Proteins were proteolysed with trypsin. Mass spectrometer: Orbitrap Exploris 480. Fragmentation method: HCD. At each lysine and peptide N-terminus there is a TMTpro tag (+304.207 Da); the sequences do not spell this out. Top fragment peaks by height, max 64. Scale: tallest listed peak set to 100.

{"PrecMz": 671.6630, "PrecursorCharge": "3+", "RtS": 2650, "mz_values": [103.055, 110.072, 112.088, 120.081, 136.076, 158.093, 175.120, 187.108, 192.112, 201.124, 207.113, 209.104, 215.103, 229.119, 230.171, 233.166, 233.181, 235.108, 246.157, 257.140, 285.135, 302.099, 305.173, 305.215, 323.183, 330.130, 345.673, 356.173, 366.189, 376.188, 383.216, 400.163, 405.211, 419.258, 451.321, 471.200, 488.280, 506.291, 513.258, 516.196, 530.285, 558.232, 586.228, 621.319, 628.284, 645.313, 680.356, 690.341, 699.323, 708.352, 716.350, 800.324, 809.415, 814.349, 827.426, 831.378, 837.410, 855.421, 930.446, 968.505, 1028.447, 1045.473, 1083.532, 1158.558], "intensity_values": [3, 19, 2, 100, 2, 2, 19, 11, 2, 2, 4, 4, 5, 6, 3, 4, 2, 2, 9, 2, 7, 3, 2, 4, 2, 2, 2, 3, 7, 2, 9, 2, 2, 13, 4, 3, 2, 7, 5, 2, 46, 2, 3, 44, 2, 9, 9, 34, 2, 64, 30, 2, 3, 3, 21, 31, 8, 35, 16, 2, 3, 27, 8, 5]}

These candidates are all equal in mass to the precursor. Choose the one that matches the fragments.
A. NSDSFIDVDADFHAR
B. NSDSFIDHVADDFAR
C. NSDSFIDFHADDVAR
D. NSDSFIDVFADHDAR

Selected: A, NSDSFIDVDADFHAR. Looking at matched b and y ions, we get 18 for A, 12 for B, 12 for C and 13 for D.

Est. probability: 99%
Matched peaks:
* 175.120 = y1
* 246.157 = y2
* 383.216 = y3
* 192.112 = y3++
* 530.285 = y4
* 645.313 = y5
* 716.350 = y6
* 831.378 = y7
* 930.446 = y8
* 1045.473 = y9
* 1158.558 = y10
* 419.258 = b1
* 506.291 = b2
* 621.319 = b3
* 708.352 = b4
* 855.421 = b5
* 968.505 = b6
* 1083.532 = b7
* 158.093 = y1-NH3
* 366.189 = y3-NH3
* 513.258 = y4-NH3
* 628.284 = y5-NH3
* 699.323 = y6-NH3
* 814.349 = y7-NH3
* 1028.447 = y9-NH3
* 488.280 = b2-H2O
* 690.341 = b4-H2O
* 837.410 = b5-H2O
* 680.356 = a4
* 827.426 = a5
* 187.108 = internal DV-CO
* 201.124 = internal ID-CO
* 207.113 = internal SF-CO
* 209.104 = internal HA
* 215.103 = internal DV
* 229.119 = internal ID
* 235.108 = internal SF
* 257.140 = internal FH-CO
* 285.135 = internal FH
* 302.099 = internal DAD
* 330.130 = internal DVD
* 356.173 = internal FHA
* 376.188 = internal FID
* 400.163 = internal DFH
* 471.200 = internal ADFH
* 110.072 = Imm-H
* 112.088 = Imm-R-NH3
* 120.081 = Imm-F
* 305.215 = tag ion